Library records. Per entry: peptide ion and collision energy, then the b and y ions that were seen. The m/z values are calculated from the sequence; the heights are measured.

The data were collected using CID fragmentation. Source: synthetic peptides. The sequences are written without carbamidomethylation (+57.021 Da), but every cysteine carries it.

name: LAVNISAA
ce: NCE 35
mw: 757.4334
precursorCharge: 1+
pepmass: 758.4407
mz_array: [284.197, 398.240, 475.251, 511.324, 574.320, 598.356, 669.393]
intensity_array: [1, 16, 8, 56, 8, 27, 100]
ion: ["b3+", "b4+", "y5+", "b5+", "y6+", "b6+", "b7+"]

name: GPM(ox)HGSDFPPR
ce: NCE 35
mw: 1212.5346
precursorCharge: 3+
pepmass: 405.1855
mz_array: [175.119, 185.116, 248.602, 258.650, 272.172, 292.118, 302.117, 316.164, 349.632, 359.680, 369.224, 388.190, 423.166, 439.176, 456.720, 471.692, 496.197, 516.293, 520.219, 530.237, 578.764, 583.229, 631.320, 698.256, 845.325]
intensity_array: [6, 19, 2, 10, 21, 20, 1, 2, 27, 3, 100, 10, 35, 4, 2, 8, 7, 21, 3, 9, 3, 25, 6, 9, 6]
ion: ["y1+", "y3++", "b5++", "y4++", "y2+", "b6++", "b3+", "y5++", "b7++", "y6++", "y3+", "y7++", "b8++", "b4+", "y8++", "b9++", "b5+", "y4+", "b10++", "y9++", "y10++", "b6+", "y5+", "b7+", "b8+"]

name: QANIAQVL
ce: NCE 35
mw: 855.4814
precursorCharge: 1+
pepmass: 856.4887
mz_array: [314.146, 359.229, 427.230, 430.266, 498.267, 543.350, 626.326, 657.393, 725.394]
intensity_array: [3, 3, 13, 3, 10, 5, 26, 5, 100]
ion: ["b3+", "y3+", "b4+", "y4+", "b5+", "y5+", "b6+", "y6+", "b7+"]

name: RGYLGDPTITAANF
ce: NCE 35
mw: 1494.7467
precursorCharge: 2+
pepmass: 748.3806
mz_array: [280.129, 351.166, 377.193, 422.203, 487.259, 490.277, 523.251, 537.783, 547.299, 573.301, 608.820, 636.335, 662.326, 665.841, 834.436, 860.426, 973.510, 1006.484, 1074.558, 1145.595, 1216.632, 1330.675]
intensity_array: [8, 7, 2, 5, 1, 1, 24, 8, 1, 15, 55, 4, 20, 100, 12, 9, 62, 2, 18, 22, 39, 3]
ion: ["y2+", "y3+", "b3+", "y4+", "b9++", "b4+", "y5+", "b10++", "b5+", "b11++", "b12++", "y6+", "b6+", "b13++", "y8+", "b8+", "b9+", "y10+", "b10+", "b11+", "b12+", "b13+"]

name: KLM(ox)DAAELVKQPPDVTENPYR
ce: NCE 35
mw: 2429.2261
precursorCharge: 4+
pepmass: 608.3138
mz_array: [175.119, 195.114, 218.121, 242.186, 252.628, 275.143, 288.147, 338.182, 339.664, 372.542, 388.186, 389.222, 390.188, 415.229, 435.235, 439.722, 444.728, 447.580, 481.912, 494.263, 497.235, 504.249, 514.935, 518.273, 545.762, 549.278, 551.296, 552.630, 558.310, 575.286, 584.978, 594.288, 595.644, 619.323, 622.339, 627.992, 643.002, 646.323, 658.318, 666.007, 670.866, 678.321, 681.344, 698.358, 719.392, 722.365, 730.356, 752.712, 768.051, 771.899, 775.365, 776.906, 779.368, 826.440, 828.441, 876.964, 878.437, 888.450, 892.963, 928.481, 941.485, 964.000, 987.518, 993.464, 998.506, 1021.513, 1115.613]
intensity_array: [3, 2, 4, 3, 1, 3, 16, 7, 7, 3, 3, 3, 18, 2, 59, 7, 14, 4, 3, 23, 10, 10, 8, 17, 28, 94, 34, 11, 23, 29, 81, 28, 32, 3, 100, 29, 3, 10, 10, 46, 12, 43, 7, 11, 7, 12, 7, 8, 9, 17, 18, 87, 36, 100, 8, 38, 4, 11, 3, 3, 16, 1, 18, 2, 7, 1, 6]
ion: ["y1+", "b3++", "y3++", "b2+", "b4++", "y4++", "b5++", "y2+", "y5++", "b10+++", "b7++", "b3+", "y6++", "b11+++", "y3+", "y7++", "b8++", "b12+++", "y12+++", "b9++", "y8++", "b4+", "y13+++", "b14+++", "y9++", "y4+", "b15+++", "y14+++", "b10++", "b5+", "b16+++", "y10++", "y15+++", "y16+++", "b11++", "b17+++", "y17+++", "b6+", "y11++", "b18+++", "b12++", "y5+", "y18+++", "b19+++", "b13++", "y12++", "y19+++", "b20+++", "y20+++", "y13++", "b7+", "b14++", "y6+", "b15++", "y14++", "b16++", "y7+", "b8+", "y15++", "y16++", "b17++", "y17++", "b9+", "y8+", "b18++", "y18++", "b10+"]

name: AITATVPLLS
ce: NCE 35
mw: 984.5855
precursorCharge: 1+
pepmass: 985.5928
mz_array: [429.271, 458.261, 528.339, 557.329, 629.387, 654.382, 700.424, 767.466, 801.472, 880.550]
intensity_array: [100, 4, 9, 83, 4, 4, 4, 13, 9, 74]
ion: ["y4+", "b5+", "y5+", "b6+", "y6+", "b7+", "y7+", "b8+", "y8+", "b9+"]

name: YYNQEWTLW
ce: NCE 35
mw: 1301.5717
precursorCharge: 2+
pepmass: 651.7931
mz_array: [205.097, 318.181, 419.229, 441.177, 569.235, 605.308, 698.278, 734.351, 862.409, 884.357, 976.452, 985.405, 1098.489]
intensity_array: [28, 10, 54, 3, 9, 31, 39, 9, 2, 100, 1, 10, 52]
ion: ["y1+", "y2+", "y3+", "b3+", "b4+", "y4+", "b5+", "y5+", "y6+", "b6+", "y7+", "b7+", "b8+"]

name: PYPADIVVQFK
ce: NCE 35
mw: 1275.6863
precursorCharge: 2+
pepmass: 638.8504
mz_array: [261.123, 294.181, 422.240, 429.213, 460.266, 508.792, 521.308, 544.240, 590.324, 620.377, 657.324, 733.461, 756.393, 848.488, 855.461, 919.525, 983.520, 1016.578]
intensity_array: [19, 1, 2, 2, 2, 59, 4, 3, 8, 10, 2, 5, 3, 6, 2, 3, 1, 100]
ion: ["b2+", "y2+", "y3+", "b4+", "y8++", "y9++", "y4+", "b5+", "y10++", "y5+", "b6+", "y6+", "b7+", "y7+", "b8+", "y8+", "b9+", "y9+"]

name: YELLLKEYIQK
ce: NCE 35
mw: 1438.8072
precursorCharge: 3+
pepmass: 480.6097
mz_array: [147.113, 276.163, 293.113, 388.255, 404.732, 406.197, 461.274, 517.816, 519.281, 551.319, 574.358, 632.365, 638.879, 680.361, 808.456]
intensity_array: [1, 1, 15, 2, 3, 3, 7, 13, 2, 3, 100, 1, 16, 5, 1]
ion: ["y1+", "y4++", "b2+", "y3+", "y6++", "b3+", "y7++", "y8++", "b4+", "y4+", "y9++", "b5+", "y10++", "y5+", "y6+"]

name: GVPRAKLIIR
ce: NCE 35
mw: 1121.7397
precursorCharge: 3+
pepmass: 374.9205
mz_array: [157.097, 257.689, 288.203, 361.737, 401.287, 483.832, 514.371, 609.383]
intensity_array: [6, 3, 4, 2, 3, 100, 2, 3]
ion: ["b2+", "y4++", "y2+", "b7++", "y3+", "y8++", "y4+", "b6+"]

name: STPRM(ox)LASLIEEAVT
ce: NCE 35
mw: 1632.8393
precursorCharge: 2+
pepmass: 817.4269
mz_array: [419.214, 543.802, 548.256, 608.324, 661.340, 672.845, 702.360, 708.364, 723.387, 757.898, 773.397, 774.424, 860.429, 861.456, 973.514, 1086.598, 1215.640, 1344.683, 1415.720]
intensity_array: [1, 1, 4, 4, 3, 21, 4, 100, 15, 94, 9, 4, 3, 3, 8, 19, 7, 4, 5]
ion: ["y4+", "b10++", "y5+", "b11++", "y6+", "b12++", "b6+", "b13++", "y13++", "b14++", "b7+", "y7+", "b8+", "y8+", "b9+", "b10+", "b11+", "b12+", "b13+"]

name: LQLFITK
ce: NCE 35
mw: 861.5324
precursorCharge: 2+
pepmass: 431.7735
mz_array: [147.113, 242.150, 248.160, 355.234, 361.245, 375.231, 502.302, 508.313, 615.386, 621.397, 716.434, 749.456]
intensity_array: [2, 33, 4, 6, 3, 4, 2, 15, 2, 100, 2, 9]
ion: ["y1+", "b2+", "y2+", "b3+", "y3+", "y6++", "b4+", "y4+", "b5+", "y5+", "b6+", "y6+"]

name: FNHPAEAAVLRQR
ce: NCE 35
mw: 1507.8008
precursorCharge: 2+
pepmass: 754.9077
mz_array: [262.119, 303.178, 371.738, 399.178, 407.256, 419.696, 459.279, 496.230, 507.296, 525.772, 555.823, 567.267, 572.363, 603.823, 624.352, 667.852, 671.431, 681.373, 696.310, 742.468, 767.347, 813.505, 838.384, 937.453, 942.548, 1013.585, 1050.537, 1110.638, 1206.638, 1334.696]
intensity_array: [8, 12, 4, 57, 7, 1, 4, 4, 4, 4, 100, 8, 7, 4, 96, 4, 8, 22, 54, 11, 7, 72, 8, 14, 9, 4, 43, 49, 16, 24]
ion: ["b2+", "y2+", "y6++", "b3+", "y7++", "b8++", "y3+", "b4+", "y9++", "b10++", "y10++", "b5+", "y4+", "b11++", "y11++", "b12++", "y5+", "y12++", "b6+", "y6+", "b7+", "y7+", "b8+", "b9+", "y8+", "y9+", "b10+", "y10+", "b11+", "b12+"]